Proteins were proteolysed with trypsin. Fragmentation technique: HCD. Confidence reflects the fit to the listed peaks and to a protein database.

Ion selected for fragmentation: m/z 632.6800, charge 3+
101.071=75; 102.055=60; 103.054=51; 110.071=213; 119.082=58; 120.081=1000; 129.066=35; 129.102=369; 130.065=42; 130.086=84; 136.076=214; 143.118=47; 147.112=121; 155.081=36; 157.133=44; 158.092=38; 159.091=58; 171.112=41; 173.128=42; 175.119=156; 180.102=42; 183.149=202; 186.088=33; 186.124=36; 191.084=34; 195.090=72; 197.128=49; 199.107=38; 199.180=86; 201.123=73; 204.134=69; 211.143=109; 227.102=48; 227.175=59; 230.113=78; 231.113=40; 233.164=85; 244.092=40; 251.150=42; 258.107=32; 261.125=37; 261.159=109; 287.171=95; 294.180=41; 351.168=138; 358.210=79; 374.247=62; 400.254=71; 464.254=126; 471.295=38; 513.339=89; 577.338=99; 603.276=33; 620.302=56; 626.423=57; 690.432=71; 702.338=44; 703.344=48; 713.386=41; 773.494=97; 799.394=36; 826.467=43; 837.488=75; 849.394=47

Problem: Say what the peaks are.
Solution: 147.112 y1 +K, 204.134 y2 +G, 351.168 y3 +M(ox), 464.254 y4 +I, 577.338 y5 +I, 690.432 y6 +L, 837.488 y7 +F, 230.113 b2 +TQ, 358.210 b3 +K, 702.338 b6 +TDQ, 849.394 b7 +F, 129.102 y1-H2O, 130.086 y1-NH3, 186.124 y2-H2O, 287.171 y3-CH4SO, 400.254 y4-CH4SO, 513.339 y5-CH4SO, 626.423 y6-CH4SO, 773.494 y7-CH4SO, 471.295 internal PLFL, 101.071 immonium Q, 120.081 immonium F

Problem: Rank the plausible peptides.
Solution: TQKTDQFPLFLIIM(ox)GK
How sure: firm

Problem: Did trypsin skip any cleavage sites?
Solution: Cleavage did not occur after K3; the total is 1.

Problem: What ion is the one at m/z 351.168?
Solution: The signal at m/z 351.168 is annotated y3: the last 3 residues (MGK), charge 1+.

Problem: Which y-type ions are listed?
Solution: y1, y2, y3, y4, y5, y6 and y7.

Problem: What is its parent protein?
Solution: FAS-associated factor 1 (FAF1, Q9UNN5), residues 442 to 457.